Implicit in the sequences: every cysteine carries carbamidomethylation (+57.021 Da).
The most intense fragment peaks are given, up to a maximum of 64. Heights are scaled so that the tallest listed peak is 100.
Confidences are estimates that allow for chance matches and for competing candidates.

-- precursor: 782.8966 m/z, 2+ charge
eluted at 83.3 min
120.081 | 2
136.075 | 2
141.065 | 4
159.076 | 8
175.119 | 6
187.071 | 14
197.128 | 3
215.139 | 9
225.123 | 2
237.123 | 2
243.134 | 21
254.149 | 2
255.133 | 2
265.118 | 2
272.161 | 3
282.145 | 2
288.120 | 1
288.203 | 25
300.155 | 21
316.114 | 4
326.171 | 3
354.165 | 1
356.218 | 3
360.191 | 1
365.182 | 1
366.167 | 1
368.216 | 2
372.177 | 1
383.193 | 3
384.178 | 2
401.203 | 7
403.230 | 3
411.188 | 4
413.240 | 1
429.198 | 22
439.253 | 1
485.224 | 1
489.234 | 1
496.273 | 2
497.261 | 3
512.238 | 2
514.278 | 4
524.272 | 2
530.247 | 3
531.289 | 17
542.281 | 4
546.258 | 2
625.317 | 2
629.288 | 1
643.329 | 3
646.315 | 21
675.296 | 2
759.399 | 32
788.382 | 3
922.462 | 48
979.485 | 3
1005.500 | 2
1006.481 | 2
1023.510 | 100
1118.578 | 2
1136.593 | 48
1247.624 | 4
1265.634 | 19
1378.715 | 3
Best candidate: GELEITYLDQDLR (confidence 0.99)
Share of listed intensity explained: 90%; Cleavages seen: 11 of 12; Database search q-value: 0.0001; From protein: Plastid-lipid-associated protein 4 (KIW84_015813, A0A9D5BRU3); Position in protein: 230-242; Organism: Pisum sativum; Measured neutral mass: 1563.779 Da
Fragment annotation: 175.119 = y1, 288.203 = y2, 403.230 = y3, 531.289 = y4, 646.315 = y5, 759.399 = y6, 922.462 = y7, 1023.510 = y8, 1136.593 = y9, 1265.634 = y10, 1378.715 = y11, 187.071 = b2, 300.155 = b3, 429.198 = b4, 542.281 = b5, 643.329 = b6, 629.288 = y5-NH3, 1005.500 = y8-H2O, 1006.481 = y8-NH3, 1118.578 = y9-H2O, 1247.624 = y10-H2O, 282.145 = b3-H2O, 411.188 = b4-H2O, 524.272 = b5-H2O, 625.317 = b6-H2O, 788.382 = b7-H2O, 159.076 = a2, 272.161 = a3, 401.203 = a4, 197.128 = internal IT-H2O, 215.139 = internal IT, 225.123 = internal EL-H2O, 237.123 = internal TY-CO, 243.134 = internal EL, 265.118 = internal TY, 354.165 = internal ELE-H2O, 356.218 = internal LEI, 372.177 = internal ELE, 136.075 = imm(Y)

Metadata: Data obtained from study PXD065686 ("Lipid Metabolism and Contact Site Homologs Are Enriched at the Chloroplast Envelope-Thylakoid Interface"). Taxon: Lathyrus oleraceus. Sample conditions: material: chloroplast membrane fraction; extract: sucrose gradient membrane fraction, in-gel tryptic digest. The digestion used trypsin. The measurements were made on Orbitrap Eclipse.